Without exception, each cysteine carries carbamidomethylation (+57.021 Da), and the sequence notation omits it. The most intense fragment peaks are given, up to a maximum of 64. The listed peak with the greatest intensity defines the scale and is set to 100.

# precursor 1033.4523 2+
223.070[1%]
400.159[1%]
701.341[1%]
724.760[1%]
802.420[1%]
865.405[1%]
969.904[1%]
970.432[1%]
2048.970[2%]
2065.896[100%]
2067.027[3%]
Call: WLEHYYCFHGYSFTR, probability 60%
Measured neutral mass: 2064.890 Da
Explained peaks: 2065.90 (p)

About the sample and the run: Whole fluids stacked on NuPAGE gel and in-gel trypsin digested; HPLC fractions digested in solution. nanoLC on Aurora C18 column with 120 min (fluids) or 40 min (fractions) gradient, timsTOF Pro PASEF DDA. The protease here was trypsin. The mass spectrometer used for acquisition was timsTOF Pro.